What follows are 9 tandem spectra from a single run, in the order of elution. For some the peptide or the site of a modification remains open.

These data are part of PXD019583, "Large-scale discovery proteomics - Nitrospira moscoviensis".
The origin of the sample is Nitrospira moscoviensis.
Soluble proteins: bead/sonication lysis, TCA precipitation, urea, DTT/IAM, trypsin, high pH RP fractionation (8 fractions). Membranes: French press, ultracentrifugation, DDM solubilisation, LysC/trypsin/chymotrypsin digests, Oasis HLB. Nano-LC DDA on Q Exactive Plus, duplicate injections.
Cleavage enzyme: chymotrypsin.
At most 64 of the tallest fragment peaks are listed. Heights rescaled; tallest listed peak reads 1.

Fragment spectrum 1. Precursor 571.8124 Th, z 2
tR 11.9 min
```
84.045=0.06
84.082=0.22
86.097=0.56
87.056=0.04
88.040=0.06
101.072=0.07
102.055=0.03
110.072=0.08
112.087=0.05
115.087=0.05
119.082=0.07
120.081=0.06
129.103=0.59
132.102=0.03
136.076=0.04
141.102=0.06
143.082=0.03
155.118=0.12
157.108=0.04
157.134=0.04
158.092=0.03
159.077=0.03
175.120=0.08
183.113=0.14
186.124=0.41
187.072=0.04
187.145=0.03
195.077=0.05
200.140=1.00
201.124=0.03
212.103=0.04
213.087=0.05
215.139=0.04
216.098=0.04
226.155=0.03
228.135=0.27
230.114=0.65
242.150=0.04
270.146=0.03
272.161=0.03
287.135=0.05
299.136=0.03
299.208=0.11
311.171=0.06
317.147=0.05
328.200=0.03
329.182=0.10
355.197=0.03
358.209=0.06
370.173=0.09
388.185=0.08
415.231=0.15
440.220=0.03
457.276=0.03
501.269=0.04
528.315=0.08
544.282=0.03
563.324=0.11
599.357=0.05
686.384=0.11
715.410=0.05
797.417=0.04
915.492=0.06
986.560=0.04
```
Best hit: NITQSAIGKPN
Confidence: 99%
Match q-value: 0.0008
Interpreted peaks: 84.05 imm(Q-NH3) | 84.08 imm(K-NH3) | 86.10 imm(L/I) | 87.06 a1 | 101.07 imm(Q) | 159.08 SA internal | 186.12 GK internal | 187.15 IT-CO internal | 200.14 a2 | 212.10 y2-H2O | 213.09 y2-NH3 | 215.14 IT internal | 216.10 QS internal | 226.16 KP internal | 228.14 b2 | 230.11 y2 | 242.15 AIG internal | 272.16 SAI internal | 287.14 QSA internal | 299.14 TQS-H2O internal | 299.21 IGK internal | 311.17 b3-H2O | 317.15 TQS internal | 329.18 b3 | 358.21 y3 | 388.19 TQSA internal | 415.23 y4 | 440.22 b4-NH3 | 528.32 y5 | 599.36 y6 | 686.38 y7 | 797.42 y8-NH3 | 915.49 y9

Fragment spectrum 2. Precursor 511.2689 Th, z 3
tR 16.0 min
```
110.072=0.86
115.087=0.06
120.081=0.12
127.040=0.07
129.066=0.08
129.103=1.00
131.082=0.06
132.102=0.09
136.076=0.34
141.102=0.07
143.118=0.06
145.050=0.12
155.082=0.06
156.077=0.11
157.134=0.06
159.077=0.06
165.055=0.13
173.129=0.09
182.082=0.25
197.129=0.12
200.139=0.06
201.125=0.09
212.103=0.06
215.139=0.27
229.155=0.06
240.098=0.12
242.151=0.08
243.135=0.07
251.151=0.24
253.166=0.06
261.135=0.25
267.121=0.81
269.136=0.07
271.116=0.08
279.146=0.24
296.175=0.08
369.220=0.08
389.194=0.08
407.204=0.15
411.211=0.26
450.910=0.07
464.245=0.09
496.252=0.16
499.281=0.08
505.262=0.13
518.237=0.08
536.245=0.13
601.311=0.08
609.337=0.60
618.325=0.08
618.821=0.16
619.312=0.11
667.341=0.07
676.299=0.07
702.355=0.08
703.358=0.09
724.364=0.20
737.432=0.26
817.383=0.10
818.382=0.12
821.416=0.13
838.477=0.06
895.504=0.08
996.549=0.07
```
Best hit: [+27.9949]-LHQETGTKLRASY
Confidence: 90%
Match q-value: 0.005
Interpreted peaks: 110.07 imm(H) | 131.08 TG-CO internal | 136.08 imm(Y) | 159.08 TG internal | 182.08 y1 | 251.15 a2 | 261.14 b2-H2O | 279.15 b2 | 369.22 y6++ | 389.19 b3-H2O | 407.20 b3 | 464.25 y12+++ | 496.25 y4 | 505.26 p-H2O+++ | 518.24 b4-H2O | 536.25 b4 | 609.34 y5 | 618.33 y11-H2O++ | 618.82 y11-NH3++ | 667.34 b12-NH3++ | 737.43 y6 | 838.48 y7 | 895.50 y8 | 996.55 y9

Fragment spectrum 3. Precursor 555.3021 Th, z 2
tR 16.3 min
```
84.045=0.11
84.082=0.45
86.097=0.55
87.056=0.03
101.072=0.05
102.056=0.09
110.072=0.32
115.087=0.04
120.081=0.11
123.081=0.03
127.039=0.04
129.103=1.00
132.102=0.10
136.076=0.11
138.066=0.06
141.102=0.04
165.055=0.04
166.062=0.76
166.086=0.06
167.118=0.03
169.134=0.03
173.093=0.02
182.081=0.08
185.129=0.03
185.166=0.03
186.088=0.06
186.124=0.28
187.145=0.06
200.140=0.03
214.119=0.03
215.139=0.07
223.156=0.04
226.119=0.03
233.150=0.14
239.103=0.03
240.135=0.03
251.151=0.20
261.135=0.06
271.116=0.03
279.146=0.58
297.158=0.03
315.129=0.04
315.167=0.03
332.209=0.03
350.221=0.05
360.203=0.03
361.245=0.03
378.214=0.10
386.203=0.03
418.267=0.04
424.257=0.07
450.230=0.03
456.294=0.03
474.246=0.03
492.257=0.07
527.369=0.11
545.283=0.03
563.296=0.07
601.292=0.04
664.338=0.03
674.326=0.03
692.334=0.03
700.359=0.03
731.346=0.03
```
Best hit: [+27.9949]-HLVNAEGKTL
Confidence: 90%
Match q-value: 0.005
Interpreted peaks: 84.05 imm(E-H2O) | 84.08 imm(K-NH3) | 86.10 imm(L/I) | 87.06 imm(N) | 102.06 imm(E) | 110.07 imm(H) | 132.10 y1 | 138.07 a1 | 166.06 b1 | 186.09 NA internal | 186.12 GK internal | 214.12 VN internal | 215.14 y2-H2O | 233.15 y2 | 251.15 a2 | 261.14 b2-H2O | 279.15 b2 | 297.16 EGK-H2O internal | 315.13 NAE internal | 315.17 EGK internal | 350.22 a3 | 360.20 b3-H2O | 361.25 y3 | 378.21 b3 | 386.20 AEGK internal | 418.27 y4 | 474.25 b4-H2O | 492.26 b4 | 545.28 b5-H2O | 563.30 b5 | 664.34 a6 | 674.33 b6-H2O | 692.33 b6 | 731.35 b7-H2O

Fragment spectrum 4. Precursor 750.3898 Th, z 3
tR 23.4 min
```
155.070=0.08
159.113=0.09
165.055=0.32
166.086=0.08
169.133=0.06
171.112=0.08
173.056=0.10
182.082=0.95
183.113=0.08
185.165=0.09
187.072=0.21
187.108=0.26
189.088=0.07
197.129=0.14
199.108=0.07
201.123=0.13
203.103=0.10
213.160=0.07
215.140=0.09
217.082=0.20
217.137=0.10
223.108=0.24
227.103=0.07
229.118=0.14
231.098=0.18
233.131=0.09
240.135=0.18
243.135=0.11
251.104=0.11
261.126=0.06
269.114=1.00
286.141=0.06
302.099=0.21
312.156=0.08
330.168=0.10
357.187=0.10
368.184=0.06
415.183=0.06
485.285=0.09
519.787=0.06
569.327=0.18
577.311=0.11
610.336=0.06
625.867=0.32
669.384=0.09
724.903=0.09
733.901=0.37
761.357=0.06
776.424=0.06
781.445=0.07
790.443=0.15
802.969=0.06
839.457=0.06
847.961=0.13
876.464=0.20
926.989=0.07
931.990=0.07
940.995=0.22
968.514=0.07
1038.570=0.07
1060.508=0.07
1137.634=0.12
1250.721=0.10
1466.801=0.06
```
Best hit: EARKPKEQAVISEIDGEVSY at M+1
Confidence: 99%
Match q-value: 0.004
Interpreted peaks: 159.11 VS-CO internal | 171.11 AV internal | 173.06 DG internal | 182.08 y1 | 183.11 IS-H2O internal | 185.17 VI-CO internal | 187.07 GE internal | 187.11 VS internal | 189.09 SE-CO internal | 201.12 IS internal | 213.16 VI internal | 215.14 EI-CO internal | 217.08 SE internal | 229.12 ID internal | 243.14 EI internal | 251.10 y2-H2O | 269.11 y2 | 286.14 IDG internal | 302.10 DGE internal | 312.16 ISE-H2O internal | 330.17 ISE internal | 357.19 b3 | 368.18 y3 | 415.18 EIDG internal | 485.29 b4 | 519.79 b9++ | 569.33 b10++ | 625.87 b11++ | 669.38 b12++ | 724.90 b13-H2O++ | 733.90 b13++ | 781.45 b14-H2O++ | 790.44 b14++ | 847.96 b15++ | 876.46 b16++ | 931.99 b17-H2O++ | 941.00 b17++ | 1038.57 b9 | 1137.63 b10 | 1250.72 b11 | 1466.80 b13

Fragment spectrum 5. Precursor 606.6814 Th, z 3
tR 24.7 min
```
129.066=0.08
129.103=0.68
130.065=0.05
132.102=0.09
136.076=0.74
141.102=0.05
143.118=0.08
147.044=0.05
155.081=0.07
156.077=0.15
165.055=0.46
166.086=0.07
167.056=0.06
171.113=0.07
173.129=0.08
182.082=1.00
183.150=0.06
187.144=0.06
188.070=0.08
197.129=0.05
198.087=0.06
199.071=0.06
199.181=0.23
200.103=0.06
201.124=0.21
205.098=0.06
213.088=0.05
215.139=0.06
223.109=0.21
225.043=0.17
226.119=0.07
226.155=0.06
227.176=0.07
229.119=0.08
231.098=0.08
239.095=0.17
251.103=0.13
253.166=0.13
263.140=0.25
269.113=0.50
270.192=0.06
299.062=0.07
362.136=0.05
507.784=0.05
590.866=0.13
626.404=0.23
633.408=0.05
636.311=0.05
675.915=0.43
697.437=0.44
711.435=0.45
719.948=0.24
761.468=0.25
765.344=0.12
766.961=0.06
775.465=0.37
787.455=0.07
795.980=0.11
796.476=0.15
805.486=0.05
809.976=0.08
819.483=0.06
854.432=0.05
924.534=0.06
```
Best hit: IRLKDVARVELGAQSY
Confidence: 90%
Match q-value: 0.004
Interpreted peaks: 129.07 GA internal | 136.08 imm(Y) | 143.12 VA-CO internal | 171.11 VA internal | 182.08 y1 | 200.10 AQ internal | 201.12 VE-CO internal | 229.12 VE internal | 251.10 y2-H2O | 253.17 b2-NH3 | 269.11 y2 | 270.19 b2 | 590.87 b10++ | 626.40 b5 | 675.92 b12++ | 711.44 b13++ | 766.96 b14-NH3++ | 775.47 b14++ | 809.98 b15-H2O++

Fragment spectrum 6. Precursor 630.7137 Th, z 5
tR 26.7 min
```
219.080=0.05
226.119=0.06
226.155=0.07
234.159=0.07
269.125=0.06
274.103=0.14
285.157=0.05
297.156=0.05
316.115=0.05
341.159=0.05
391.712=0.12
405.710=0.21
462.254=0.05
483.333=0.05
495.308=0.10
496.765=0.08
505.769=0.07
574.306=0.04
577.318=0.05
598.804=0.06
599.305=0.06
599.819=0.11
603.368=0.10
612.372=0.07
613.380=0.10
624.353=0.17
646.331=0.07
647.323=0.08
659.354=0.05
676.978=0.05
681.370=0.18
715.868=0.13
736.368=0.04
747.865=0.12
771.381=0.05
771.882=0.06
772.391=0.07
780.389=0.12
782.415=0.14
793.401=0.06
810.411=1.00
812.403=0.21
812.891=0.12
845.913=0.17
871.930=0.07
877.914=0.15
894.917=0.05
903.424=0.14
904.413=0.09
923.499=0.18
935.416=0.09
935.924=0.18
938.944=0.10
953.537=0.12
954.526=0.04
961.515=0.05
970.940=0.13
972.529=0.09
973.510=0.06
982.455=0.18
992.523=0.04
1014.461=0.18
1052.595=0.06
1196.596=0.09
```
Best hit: VVPARAVEGEISADMENEM[+15.9949]WQKAPRRY at M+1
Confidence: 55%
Lower-ranked matches: VVPARAVEGEISADM[+15.9949]ENEMWQKAPRRY at M+1 (confidence 5%)
Interpreted peaks, taking the likeliest candidate: 574.31 y4-NH3 | 715.87 y11-CH4SO++ | 747.87 y11++ | 780.39 y12-CH4SO++ | 812.40 y12++ | 845.91 y13-CH4SO++ | 877.91 y13++ | 903.42 y14-CH4SO++ | 935.42 y14++ | 935.92 y14++ isotope | 938.94 y15-CH4SO++ | 970.94 y15++ | 982.46 y16-CH4SO++ | 1014.46 y16++

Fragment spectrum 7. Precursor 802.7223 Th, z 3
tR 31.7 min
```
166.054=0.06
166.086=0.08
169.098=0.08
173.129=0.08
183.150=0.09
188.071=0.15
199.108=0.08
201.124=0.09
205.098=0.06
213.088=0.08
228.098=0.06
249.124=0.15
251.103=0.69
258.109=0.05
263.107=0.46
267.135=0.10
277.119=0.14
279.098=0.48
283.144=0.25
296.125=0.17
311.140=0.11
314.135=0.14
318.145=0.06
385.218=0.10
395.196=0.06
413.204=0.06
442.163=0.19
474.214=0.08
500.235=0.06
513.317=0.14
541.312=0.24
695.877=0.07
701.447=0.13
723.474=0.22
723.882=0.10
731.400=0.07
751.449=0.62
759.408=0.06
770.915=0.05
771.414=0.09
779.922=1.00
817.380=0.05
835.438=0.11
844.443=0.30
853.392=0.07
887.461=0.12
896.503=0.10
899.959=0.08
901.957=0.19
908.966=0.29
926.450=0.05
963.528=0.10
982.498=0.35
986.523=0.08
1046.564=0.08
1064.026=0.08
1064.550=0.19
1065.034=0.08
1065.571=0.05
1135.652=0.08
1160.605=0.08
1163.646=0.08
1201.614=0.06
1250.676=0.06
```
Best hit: DYYFEEPAGGVTYPDRIGRSL at M+1
Confidence: 90%
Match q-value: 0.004
Interpreted peaks: 169.10 PA internal | 201.12 y2-H2O | 213.09 PD internal | 249.12 FE-CO internal | 251.10 a2 | 277.12 FE internal | 279.10 b2 | 283.14 YF-CO internal | 311.14 YF internal | 385.22 DRI internal | 442.16 b3 | 695.88 y13++ | 701.45 y6 | 731.40 y14++ | 770.92 y15-H2O++ | 771.41 y15-NH3++ | 779.92 y15++ | 835.44 y16-H2O++ | 844.44 y16++ | 896.50 y8-NH3 | 899.96 y17-H2O++ | 908.97 y17++ | 982.50 y18++ | 1064.03 y19++ | 1160.61 y10-NH3

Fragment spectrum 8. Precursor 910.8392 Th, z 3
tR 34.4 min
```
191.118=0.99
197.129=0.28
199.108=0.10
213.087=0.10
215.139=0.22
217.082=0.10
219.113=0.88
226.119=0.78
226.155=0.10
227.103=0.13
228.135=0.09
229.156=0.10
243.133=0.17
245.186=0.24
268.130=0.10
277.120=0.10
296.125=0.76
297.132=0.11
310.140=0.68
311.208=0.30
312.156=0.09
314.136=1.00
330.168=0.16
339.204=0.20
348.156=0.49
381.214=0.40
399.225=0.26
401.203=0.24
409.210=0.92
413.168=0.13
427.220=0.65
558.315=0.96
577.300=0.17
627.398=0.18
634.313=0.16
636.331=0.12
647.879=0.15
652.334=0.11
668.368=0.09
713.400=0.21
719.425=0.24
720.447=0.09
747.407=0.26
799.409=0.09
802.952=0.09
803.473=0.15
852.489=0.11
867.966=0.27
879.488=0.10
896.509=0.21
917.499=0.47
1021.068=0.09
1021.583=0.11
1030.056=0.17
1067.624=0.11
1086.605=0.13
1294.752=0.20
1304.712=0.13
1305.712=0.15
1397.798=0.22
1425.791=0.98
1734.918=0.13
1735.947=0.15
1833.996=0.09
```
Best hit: AITRGKPLTEQVMPPDVPAGLPSELL at M+1
Confidence: 90%
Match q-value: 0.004
Interpreted peaks: 226.12 PAG internal | 245.19 y2 | 296.13 PSE-H2O internal | 310.14 PPD internal | 312.16 PDV internal | 314.14 PSE internal | 330.17 SEL internal | 339.20 PAGL internal | 409.21 PPDV internal | 427.22 LPSE internal | 558.32 y5 | 577.30 PPDVPA internal | 627.40 b6 | 647.88 b12++ | 713.40 b13++ | 867.97 b16++ | 896.51 y9 | 917.50 b17++ | 1030.06 b20++ | 1067.62 b10 | 1086.61 b21++ | 1294.75 b12 | 1304.71 y13 | 1305.71 y13 isotope | 1397.80 a13 | 1425.79 b13 | 1734.92 b16 | 1834.00 b17

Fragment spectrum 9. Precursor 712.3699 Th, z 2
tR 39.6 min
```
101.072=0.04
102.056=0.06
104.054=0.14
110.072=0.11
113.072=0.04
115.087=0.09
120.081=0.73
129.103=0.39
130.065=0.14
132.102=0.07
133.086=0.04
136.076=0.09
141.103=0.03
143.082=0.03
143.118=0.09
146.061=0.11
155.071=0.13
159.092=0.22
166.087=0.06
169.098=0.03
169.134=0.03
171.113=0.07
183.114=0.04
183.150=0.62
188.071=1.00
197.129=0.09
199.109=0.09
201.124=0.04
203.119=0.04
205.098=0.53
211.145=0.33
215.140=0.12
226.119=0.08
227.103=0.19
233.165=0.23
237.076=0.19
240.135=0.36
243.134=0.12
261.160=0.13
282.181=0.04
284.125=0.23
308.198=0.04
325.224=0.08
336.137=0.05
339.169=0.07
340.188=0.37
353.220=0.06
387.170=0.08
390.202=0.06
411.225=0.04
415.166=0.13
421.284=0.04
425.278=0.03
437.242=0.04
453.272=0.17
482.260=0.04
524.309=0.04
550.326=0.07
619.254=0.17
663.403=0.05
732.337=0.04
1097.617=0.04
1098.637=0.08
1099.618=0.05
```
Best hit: AAPIPIELPEGMW
Confidence: 99%
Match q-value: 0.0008
Interpreted peaks: 102.06 imm(E) | 104.05 imm(M) | 115.09 a2 | 143.08 b2 | 159.09 imm(W) | 205.10 y1 | 240.14 b3 | 325.22 a4 | 336.14 y2 | 353.22 b4 | 619.25 y5 | 732.34 y6